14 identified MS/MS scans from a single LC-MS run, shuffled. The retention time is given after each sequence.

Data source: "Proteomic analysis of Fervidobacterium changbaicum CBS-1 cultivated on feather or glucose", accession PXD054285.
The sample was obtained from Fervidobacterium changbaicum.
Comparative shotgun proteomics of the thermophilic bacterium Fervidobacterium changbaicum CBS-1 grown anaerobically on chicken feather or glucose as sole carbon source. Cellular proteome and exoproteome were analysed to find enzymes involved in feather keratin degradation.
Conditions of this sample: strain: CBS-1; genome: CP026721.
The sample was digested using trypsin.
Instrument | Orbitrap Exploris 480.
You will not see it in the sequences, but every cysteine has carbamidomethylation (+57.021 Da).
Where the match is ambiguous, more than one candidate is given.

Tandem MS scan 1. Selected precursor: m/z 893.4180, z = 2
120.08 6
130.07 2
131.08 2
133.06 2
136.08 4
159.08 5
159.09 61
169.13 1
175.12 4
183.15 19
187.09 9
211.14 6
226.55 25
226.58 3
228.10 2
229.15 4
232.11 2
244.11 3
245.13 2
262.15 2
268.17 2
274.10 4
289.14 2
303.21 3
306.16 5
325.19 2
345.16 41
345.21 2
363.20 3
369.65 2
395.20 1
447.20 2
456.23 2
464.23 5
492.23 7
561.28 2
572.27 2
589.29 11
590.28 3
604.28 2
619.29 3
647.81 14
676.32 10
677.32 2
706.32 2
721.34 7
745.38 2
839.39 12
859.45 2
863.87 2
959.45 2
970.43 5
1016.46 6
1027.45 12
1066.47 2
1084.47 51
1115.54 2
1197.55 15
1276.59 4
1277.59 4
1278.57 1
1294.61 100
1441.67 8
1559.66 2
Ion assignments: y1 +R 175.12, y2 +S 262.15, y3 +T 363.20, y5 +PE 589.29, y6 +S 676.32, y7 +Y 839.39, y8 +M 970.43, y9 +G 1027.45, y10 +G 1084.47, y12++ +PI 647.81, y13 +F 1441.67, y13++ 721.34, b2 +TG 159.08, b3 +W 345.16, b4 +F 492.23, b11 1197.55, b12 +P 1294.61, y2-NH3 245.13, y5-NH3 572.27, y10-H2O 1066.47, y11-H2O++ 590.28, y12-NH3 1277.59, b12-H2O 1276.59, a2 131.08, a4 464.23, int(PI-CO) 183.15, int(PI) 211.14, int(GW) 244.11, int(PIG) 268.17, int(PIGGM) 456.23, int(PIGGMY) 619.29, Imm-F 120.08, Imm-Y 136.08, Imm-W 159.09
Candidate peptides: {"TGWFPIGGMYSPETSR": "99%"}
Recorded at 89.9 min

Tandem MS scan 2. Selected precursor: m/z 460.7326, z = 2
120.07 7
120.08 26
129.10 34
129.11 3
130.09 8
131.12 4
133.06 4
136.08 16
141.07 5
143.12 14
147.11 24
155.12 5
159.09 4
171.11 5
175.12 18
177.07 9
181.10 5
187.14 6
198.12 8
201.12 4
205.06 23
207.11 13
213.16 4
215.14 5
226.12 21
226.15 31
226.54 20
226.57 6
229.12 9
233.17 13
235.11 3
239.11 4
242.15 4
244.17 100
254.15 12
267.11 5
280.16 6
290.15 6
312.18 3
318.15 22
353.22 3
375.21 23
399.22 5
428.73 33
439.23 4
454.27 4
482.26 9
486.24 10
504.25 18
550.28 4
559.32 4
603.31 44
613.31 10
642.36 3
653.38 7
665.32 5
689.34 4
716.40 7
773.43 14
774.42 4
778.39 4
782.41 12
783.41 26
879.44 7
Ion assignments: y1 +K 147.11, y2 +P 244.17, y3 +M 375.21, y4 +E 504.25, y5 +V 603.31, y6 +I 716.40, y7 +G 773.43, b2 +M[Oxidation]G 205.06, b3 +I 318.15, y1-H2O 129.10, y1-NH3 130.09, y2-H2O 226.15, y4-H2O 486.24, b2-CH4SO 141.07, b3-CH4SO 254.15, b4-CH4SO 353.22, b5-CH4SO 482.26, a2 177.07, a3 290.15, precursor-CH4SO++ 428.73, int(GIVE) 399.22
Candidate peptides: {"M[Oxidation]GIVEMPK": "99%"}
Recorded at 41.1 min

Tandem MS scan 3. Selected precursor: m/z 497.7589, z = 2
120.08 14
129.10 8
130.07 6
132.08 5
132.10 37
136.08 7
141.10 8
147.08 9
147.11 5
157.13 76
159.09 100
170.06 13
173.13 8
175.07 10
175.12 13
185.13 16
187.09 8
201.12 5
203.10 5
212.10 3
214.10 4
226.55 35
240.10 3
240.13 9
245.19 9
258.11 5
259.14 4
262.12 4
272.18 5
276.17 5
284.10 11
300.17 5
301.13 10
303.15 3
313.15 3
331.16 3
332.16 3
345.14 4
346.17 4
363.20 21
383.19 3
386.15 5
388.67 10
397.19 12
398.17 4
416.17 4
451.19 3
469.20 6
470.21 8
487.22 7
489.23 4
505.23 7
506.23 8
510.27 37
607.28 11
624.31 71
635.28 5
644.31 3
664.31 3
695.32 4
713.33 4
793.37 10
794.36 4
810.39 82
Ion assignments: y1 +R 175.12, y2 +T 276.17, y3 +S 363.20, y4 +F 510.27, y5 +N 624.31, y6 +W 810.39, b2 +AL 185.13, y2-NH3 259.14, y3-NH3 346.17, y5-NH3 607.28, y6-NH3 793.37, y6-NH3++ 397.19, a2 157.13, int(NF) 262.12, int(LW-CO) 272.18, int(LW) 300.17, int(WN) 301.13, Imm-F 120.08, Imm-W 159.09
Candidate peptides: {"ALWNFSTR": "99%"}
Recorded at 69.2 min

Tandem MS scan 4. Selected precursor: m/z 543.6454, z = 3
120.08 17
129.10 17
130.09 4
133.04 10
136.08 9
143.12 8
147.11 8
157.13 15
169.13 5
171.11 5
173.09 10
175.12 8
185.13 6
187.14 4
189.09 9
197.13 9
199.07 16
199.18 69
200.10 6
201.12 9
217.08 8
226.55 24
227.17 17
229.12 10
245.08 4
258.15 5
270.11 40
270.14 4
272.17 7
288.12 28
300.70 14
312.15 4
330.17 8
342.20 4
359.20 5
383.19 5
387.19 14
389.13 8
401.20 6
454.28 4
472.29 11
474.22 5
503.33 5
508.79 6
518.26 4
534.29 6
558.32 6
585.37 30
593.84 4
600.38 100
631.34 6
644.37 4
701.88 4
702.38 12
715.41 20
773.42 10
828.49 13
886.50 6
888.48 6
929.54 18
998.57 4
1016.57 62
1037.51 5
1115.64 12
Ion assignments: y1 +K 147.11, y4 +TVR 503.33, y5 +P 600.38, y5++ 300.70, y6 +D 715.41, y7 +L 828.49, y8 +T 929.54, y9 +S 1016.57, y9++ 508.79, y10 +V 1115.64, y10++ 558.32, y11++ +A 593.84, y12++ +T 644.37, y13++ +D 701.88, b2 +LL 227.17, b3 +D 342.20, y1-H2O 129.10, y1-NH3 130.09, y9-H2O 998.57, a2 199.18, int(AV-CO) 143.12, int(AV) 171.11, int(TA) 173.09, int(ST) 189.09, int(DT-H2O) 199.07, int(TV) 201.12, int(DT) 217.08, int(LD) 229.12, int(AVS) 258.15, int(DTA-H2O) 270.11, int(DTA) 288.12, int(LDT-H2O) 312.15, int(LDT) 330.17, int(TAVS) 359.20, int(DTAV) 387.19, int(LDTA) 401.20, int(PTVR) 454.28
Candidate peptides: {"LLDTAVSTLDPTVRK": "99%"}
Recorded at 58.7 min

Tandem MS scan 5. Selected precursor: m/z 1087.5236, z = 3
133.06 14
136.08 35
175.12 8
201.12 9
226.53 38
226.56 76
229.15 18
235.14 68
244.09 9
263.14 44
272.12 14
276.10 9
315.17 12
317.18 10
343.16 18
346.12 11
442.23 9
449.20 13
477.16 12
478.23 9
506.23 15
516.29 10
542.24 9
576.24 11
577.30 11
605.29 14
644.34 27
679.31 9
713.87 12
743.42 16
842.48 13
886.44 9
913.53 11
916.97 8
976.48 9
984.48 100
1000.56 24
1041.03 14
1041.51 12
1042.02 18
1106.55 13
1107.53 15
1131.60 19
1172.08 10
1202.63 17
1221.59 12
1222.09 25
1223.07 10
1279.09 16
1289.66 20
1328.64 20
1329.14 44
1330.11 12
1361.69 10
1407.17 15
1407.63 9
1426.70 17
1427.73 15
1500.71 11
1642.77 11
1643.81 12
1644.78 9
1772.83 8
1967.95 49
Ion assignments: y1 +R 175.12, y6 516.29, y8 +GA 644.34, y9 +V 743.42, y10 +V 842.48, y11 +A 913.53, y12 +S 1000.56, y13 +M 1131.60, y14 +A 1202.63, y15 +S 1289.66, y16 +H 1426.70, y16++ 713.87, y18 +SE 1642.77, y21 +PVE 1967.95, y21++ 984.48, y22++ +I 1041.03, y23++ +M 1106.55, y25++ +TE 1221.59, y26++ +D 1279.09, y27++ +V 1328.64, b2 +YV 263.14, b4 +AD 449.20, b5 +G 506.23, b6 +V 605.29, a2 235.14, a5 478.23, a6 577.30, int(ADG) 244.09, int(DGV) 272.12, int(VADG) 343.16, int(DTE) 346.12, int(DTEM) 477.16, Imm-Y 136.08, y25++ isotope 1222.09, y27++ isotope 1329.14
Candidate peptides: {"YVADGVVDTEMIPVESEHSAMSAVVGAAAAGAR": "99%"}
Recorded at 90.0 min

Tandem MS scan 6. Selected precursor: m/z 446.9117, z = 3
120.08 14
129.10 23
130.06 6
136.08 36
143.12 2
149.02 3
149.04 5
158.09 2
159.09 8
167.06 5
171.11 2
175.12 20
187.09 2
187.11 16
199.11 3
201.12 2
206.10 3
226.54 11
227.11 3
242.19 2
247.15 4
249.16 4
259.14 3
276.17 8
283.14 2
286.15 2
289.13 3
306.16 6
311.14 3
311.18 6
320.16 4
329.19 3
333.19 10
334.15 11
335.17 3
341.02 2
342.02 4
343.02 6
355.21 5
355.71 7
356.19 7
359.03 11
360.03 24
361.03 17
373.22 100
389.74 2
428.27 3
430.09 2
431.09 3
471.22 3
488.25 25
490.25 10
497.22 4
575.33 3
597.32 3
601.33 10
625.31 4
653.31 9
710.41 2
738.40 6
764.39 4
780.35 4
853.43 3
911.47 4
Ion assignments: y1 +R 175.12, y2 +T 276.17, y3 +P 373.22, y3++ 187.11, y4 +D 488.25, y5 +I 601.33, y6 +Y 764.39, y7 +F 911.47, b2 +IK 242.19, b3 +W 428.27, b4 +F 575.33, b5 +Y 738.40, y1-NH3 158.09, y2-NH3 259.14, y3-H2O 355.21, y3-NH3 356.19, y4-NH3 471.22, int(PT-CO) 171.11, int(PT) 199.11, int(FY-CO) 283.14, int(WF-CO) 306.16, int(FY) 311.14, int(WF) 334.15, int(WFY) 497.22, int(KWFY) 625.31, Imm-F 120.08, Imm-Y 136.08, Imm-W 159.09
Candidate peptides: {"IKWFYIDPTR": "99%"}
Recorded at 74.0 min

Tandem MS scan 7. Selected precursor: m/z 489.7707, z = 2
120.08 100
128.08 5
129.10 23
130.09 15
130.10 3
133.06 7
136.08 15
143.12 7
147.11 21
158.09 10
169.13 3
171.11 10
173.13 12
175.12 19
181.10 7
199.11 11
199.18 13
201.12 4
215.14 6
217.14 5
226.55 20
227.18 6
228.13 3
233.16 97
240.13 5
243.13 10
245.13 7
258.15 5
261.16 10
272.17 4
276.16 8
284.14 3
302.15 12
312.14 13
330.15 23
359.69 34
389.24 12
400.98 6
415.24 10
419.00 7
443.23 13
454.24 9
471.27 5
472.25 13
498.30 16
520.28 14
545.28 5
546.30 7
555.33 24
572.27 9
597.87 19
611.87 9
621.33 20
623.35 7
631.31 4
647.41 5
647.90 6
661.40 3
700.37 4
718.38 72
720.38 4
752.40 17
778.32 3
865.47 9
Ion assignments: y1 +K 147.11, y2 +E 276.16, y3 +I 389.24, y4 +M 520.28, y5 +T 621.33, y6 +P 718.38, y6++ 359.69, b2 +FI 261.16, y1-H2O 129.10, y1-NH3 130.09, y2-H2O 258.15, y6-H2O 700.37, a2 233.16, int(PT-CO) 171.11, int(PT-H2O) 181.10, int(PT) 199.11, int(IE-CO) 215.14, int(IE) 243.13, int(PTM-H2O) 312.14, int(PTM) 330.15, int(IPTM) 443.23, int(PTMIE) 572.27, Imm-F 120.08
Candidate peptides: {"FIPTMIEK": "99%"}
Recorded at 57.1 min

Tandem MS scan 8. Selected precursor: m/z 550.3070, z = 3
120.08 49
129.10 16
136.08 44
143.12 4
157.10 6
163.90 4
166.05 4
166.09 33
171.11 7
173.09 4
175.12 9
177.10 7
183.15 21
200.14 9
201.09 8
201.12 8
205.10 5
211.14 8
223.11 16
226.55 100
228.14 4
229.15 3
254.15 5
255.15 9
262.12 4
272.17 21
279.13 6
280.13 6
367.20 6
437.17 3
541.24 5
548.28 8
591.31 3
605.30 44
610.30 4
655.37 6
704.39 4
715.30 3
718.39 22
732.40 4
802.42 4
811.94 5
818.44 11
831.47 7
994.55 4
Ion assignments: y1 +R 175.12, y2 +P 272.17, y4 +FE 548.28, y5 +G 605.30, y6 +L 718.39, y7 +L 831.47, b2 +NI 228.14, b6 655.37, b7 +Y 818.44, y2-NH3 255.15, a2 200.14, int(LG-CO) 143.12, int(LG) 171.11, int(GF-CO) 177.10, int(GF) 205.10, Imm-F 120.08, Imm-Y 136.08
Candidate peptides: {"NIDKALYLLGFEPR": "99%"}
Recorded at 87.3 min

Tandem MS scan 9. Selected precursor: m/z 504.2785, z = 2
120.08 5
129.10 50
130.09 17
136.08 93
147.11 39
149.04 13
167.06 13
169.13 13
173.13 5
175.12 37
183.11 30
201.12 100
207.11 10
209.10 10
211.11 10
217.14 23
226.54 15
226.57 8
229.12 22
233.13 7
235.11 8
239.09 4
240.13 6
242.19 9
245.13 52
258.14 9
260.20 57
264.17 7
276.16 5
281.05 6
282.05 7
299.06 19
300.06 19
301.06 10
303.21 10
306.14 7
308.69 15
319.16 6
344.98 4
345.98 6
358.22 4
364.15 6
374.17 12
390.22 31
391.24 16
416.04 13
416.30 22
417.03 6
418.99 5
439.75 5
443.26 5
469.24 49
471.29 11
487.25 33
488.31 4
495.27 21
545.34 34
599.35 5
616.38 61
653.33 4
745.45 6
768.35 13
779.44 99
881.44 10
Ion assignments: y1 +R 175.12, y2 +K 303.21, y3 +I 416.30, y4 +E 545.34, y5 +A 616.38, y5++ 308.69, y6 +Y 779.44, y6++ 390.22, b2 +EV 229.12, y4-H2O++ 264.17, y5-NH3 599.35, b2-H2O 211.11, b3-H2O 374.17, a2 201.12, precursor-H2O++ 495.27, int(YA-CO) 207.11, int(YA) 235.11, int(IK) 242.19, int(YAE) 364.15, Imm-Y 136.08
Candidate peptides: {"EVYAEIKR": "99%"}
Recorded at 21.2 min

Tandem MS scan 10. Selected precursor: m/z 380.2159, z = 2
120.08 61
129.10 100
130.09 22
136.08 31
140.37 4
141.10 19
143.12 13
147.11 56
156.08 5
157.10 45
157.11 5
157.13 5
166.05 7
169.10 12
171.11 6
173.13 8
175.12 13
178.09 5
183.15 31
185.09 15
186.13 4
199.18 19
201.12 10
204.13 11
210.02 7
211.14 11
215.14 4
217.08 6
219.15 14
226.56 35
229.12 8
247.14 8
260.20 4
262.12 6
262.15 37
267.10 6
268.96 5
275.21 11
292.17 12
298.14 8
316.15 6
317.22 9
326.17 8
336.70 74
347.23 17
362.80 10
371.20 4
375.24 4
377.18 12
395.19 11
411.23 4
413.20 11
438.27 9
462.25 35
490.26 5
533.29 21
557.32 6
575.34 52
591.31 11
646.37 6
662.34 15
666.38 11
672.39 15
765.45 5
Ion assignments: y1 +K 147.11, y2 +I 260.20, y3 +S 347.23, y4 +D 462.25, y5 +I 575.34, y6 +P 672.39, y6++ 336.70, b2 +SP 185.09, b4 +ID 413.20, y1-H2O 129.10, y1-NH3 130.09, b4-H2O 395.19, a2 157.10, int(IDS-H2O) 298.14, int(IDS) 316.15, int(PID) 326.17
Candidate peptides: {"SPIDSIK": "99%"}
Probably mixed in: KVFVDLYKK (3+, m/z 380.57): y2 275.21, b3 375.24, y3 438.27, y5 666.38, y6 765.45
Recorded at 31.0 min

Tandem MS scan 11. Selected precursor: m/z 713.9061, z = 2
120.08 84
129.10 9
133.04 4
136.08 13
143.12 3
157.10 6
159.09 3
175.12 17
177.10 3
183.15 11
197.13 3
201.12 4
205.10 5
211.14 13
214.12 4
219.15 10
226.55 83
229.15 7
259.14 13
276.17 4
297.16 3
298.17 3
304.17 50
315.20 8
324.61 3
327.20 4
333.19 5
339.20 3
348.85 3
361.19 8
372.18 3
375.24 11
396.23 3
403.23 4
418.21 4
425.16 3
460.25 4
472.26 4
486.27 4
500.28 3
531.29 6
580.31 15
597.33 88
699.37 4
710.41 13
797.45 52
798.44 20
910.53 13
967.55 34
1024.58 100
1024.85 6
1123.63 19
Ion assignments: y1 +R 175.12, y4 +PVE 500.28, y5 +P 597.33, y6 +I 710.41, y7 +S 797.45, y8 +L 910.53, y9 +G 967.55, b2 +VG 157.10, b3 +F 304.17, b4 +V 403.23, b5 +G 460.25, b11 1024.58, b12 +V 1123.63, y5-NH3 580.31, b8-H2O 699.37, a2 129.10, a3 276.17, a4 375.24, int(GF-CO) 177.10, int(IP-CO) 183.15, int(PV) 197.13, int(LS) 201.12, int(GF) 205.10, int(IP) 211.14, int(VGG) 214.12, int(SIP) 298.17, int(VGGL) 327.20, int(GFVG) 361.19, Imm-F 120.08
Candidate peptides: {"VGFVGGLSIPPVER": "99%"}
Recorded at 83.4 min

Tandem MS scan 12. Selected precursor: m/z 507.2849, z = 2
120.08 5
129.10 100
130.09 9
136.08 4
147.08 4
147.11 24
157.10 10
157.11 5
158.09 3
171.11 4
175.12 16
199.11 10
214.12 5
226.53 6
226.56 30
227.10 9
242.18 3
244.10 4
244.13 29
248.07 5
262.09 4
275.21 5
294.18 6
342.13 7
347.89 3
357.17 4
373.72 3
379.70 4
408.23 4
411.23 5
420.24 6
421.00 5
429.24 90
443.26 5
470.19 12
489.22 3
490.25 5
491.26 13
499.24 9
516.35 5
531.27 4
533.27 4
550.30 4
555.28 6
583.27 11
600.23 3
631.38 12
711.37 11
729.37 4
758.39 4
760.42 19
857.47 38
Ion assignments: y1 +K 147.11, y2 +K 275.21, y4 +QL 516.35, y5 +D 631.38, y6 +E 760.42, y7 +P 857.47, y7++ 429.24, b2 +GV 157.10, y1-NH3 130.09, y7-H2O++ 420.24, a2 129.10, int(PE-CO) 199.11, int(PE) 227.10, int(LK) 242.18, int(PED) 342.13, int(DQL) 357.17, int(PEDQ) 470.19, int(PEDQL) 583.27, int(PEDQLK) 711.37
Candidate peptides: {"GVPEDQLKK": "99%"}
Recorded at 16.9 min

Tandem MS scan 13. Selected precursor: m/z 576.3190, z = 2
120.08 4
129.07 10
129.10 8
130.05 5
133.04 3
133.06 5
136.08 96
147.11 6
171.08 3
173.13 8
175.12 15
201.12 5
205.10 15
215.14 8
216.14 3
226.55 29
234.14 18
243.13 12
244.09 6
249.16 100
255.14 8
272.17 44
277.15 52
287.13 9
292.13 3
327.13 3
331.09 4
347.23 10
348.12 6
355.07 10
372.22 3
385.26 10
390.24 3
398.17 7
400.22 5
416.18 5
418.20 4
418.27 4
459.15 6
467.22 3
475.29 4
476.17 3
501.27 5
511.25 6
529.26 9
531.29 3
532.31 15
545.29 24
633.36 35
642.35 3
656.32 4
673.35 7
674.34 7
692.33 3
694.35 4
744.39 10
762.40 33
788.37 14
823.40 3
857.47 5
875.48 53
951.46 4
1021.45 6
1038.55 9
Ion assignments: y1 +K 147.11, y2 +S 234.14, y3 +I 347.23, y4 +A 418.27, y5 +G 475.29, y6 +G 532.31, y7 +T 633.36, y8 +E 762.40, y9 +L 875.48, y10 +Y 1038.55, b2 +LY 277.15, b3 +L 390.24, y1-H2O 129.10, y2-H2O 216.14, y8-H2O 744.39, y9-H2O 857.47, b3-H2O 372.22, b4-H2O 501.27, a2 249.16, int(GA) 129.07, int(IS-CO) 173.13, int(IS) 201.12, int(LE-CO) 215.14, int(LE) 243.13, int(TGGA) 287.13, Imm-Y 136.08
Candidate peptides: {"LYLETGGAISK": "99%"}
Recorded at 49.4 min

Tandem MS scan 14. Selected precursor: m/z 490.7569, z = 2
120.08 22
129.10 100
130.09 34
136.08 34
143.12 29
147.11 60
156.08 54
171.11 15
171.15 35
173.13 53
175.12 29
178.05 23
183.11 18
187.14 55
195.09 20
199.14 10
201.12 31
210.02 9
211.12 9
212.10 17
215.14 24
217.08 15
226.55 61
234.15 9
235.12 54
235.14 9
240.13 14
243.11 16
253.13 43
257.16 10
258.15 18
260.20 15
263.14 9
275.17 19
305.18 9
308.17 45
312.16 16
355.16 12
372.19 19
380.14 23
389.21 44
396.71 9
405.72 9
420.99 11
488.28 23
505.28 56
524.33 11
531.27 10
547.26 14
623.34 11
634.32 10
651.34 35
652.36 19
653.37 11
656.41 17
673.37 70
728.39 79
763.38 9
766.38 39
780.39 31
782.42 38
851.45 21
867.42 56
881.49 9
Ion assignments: y1 +K 147.11, y2 +Q 275.17, y3 +N 389.21, y4 +V 488.28, y5 +Y 651.34, y6 +E 780.39, y7 +S 867.42, b2 +LS 201.12, y1-H2O 129.10, y1-NH3 130.09, y2-H2O 257.16, y2-NH3 258.15, y3-NH3 372.19, y5-NH3 634.32, b2-H2O 183.11, b3-H2O 312.16, a2 173.13, int(SEY) 380.14, Imm-Y 136.08
Candidate peptides: {"LSEYVNQK": "99%"}
Recorded at 20.4 min